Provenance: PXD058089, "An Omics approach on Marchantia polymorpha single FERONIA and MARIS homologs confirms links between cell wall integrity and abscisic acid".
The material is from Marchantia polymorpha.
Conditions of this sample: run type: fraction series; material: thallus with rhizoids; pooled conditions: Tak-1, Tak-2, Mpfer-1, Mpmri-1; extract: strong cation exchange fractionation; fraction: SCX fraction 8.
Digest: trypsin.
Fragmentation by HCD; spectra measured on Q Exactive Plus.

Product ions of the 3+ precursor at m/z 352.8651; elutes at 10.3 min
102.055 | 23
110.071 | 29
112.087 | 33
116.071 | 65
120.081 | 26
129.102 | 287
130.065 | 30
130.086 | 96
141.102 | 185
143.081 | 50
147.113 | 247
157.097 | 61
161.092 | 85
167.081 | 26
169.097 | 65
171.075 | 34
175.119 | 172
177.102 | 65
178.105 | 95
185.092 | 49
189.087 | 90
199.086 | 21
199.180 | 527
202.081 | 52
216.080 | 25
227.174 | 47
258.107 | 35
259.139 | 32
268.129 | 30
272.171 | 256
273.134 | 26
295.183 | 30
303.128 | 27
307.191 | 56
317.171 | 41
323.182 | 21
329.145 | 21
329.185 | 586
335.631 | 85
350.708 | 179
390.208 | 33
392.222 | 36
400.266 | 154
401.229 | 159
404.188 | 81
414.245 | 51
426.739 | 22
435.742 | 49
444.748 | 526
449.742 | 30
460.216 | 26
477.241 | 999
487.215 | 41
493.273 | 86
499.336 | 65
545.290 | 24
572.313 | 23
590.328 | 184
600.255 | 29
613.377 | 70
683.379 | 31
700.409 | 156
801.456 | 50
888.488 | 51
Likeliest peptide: APSTSNVKPR
Chance of being right: 99%
Modifications: none
Chemical formula: C44H77N15O15
Matched intensity: 44%
Bonds covered: 9 of 9
Source protein: RNA-binding S4 domain-containing protein (AXG93_522s1040, A0A176VVI9)
Residues: 162-171
Species: Marchantia polymorpha
Residues the ladder does not order: none
What each peak is:
| m/z | ion |
|---|---|
| 112.087 | R-NH3 immonium |
| 141.102 | a2+ |
| 169.097 | b2+ |
| 175.119 | y1+ |
| 272.171 | y2+ |
| 303.128 | int TSN |
| 307.191 | y5++ |
| 329.185 | y9+++ |
| 350.708 | y6++ |
| 392.222 | y7-H2O++ |
| 400.266 | y3+ |
| 401.229 | y7++ |
| 435.742 | y8-H2O++ |
| 444.748 | y8++ |
| 487.215 | int PSTSN |
| 493.273 | y9++ |
| 499.336 | y4+ |
| 613.377 | y5+ |
| 683.379 | y6-NH3+ |
| 700.409 | y6+ |
| 801.456 | y7+ |
| 888.488 | y8+ |